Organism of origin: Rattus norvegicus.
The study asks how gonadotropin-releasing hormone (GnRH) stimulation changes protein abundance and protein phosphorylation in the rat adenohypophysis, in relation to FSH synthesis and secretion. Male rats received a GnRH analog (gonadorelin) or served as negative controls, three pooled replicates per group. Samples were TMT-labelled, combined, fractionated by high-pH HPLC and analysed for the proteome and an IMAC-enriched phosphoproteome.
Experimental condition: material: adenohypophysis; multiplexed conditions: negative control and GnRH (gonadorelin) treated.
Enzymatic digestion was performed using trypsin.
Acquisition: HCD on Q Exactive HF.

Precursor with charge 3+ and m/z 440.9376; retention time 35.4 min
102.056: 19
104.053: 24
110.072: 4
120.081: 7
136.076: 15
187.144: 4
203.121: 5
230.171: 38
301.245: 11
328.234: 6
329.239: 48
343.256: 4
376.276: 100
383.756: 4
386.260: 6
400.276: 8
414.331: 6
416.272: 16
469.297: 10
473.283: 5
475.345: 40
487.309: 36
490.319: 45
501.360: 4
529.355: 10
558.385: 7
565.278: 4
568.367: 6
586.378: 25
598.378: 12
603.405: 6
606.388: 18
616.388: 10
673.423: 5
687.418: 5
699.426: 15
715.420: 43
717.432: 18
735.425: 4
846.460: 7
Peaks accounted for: 376.28: y1, 475.35: y2, 606.39: y3, 735.43: y4, 329.24: b1, 400.28: b2, 487.31: b3, 586.38: b4, 715.42: b5, 846.46: b6, 469.30: b3-H2O, 568.37: b4-H2O, 301.25: a1, 558.39: a4, 102.06: E immonium, 104.05: M immonium, 230.17: whole tag
Plausible peptides: {"(+229.16)-VASVEMVK(+229.16)": 0.99}
Calculated mass: 1319.7889 Da | Precursor mass error: +1.6 ppm | Share of listed intensity explained: 67% | Backbone bonds with an ion: 7 of 7 | Source protein: Asparagine synthetase [glutamine-hydrolyzing] (Asns, P49088)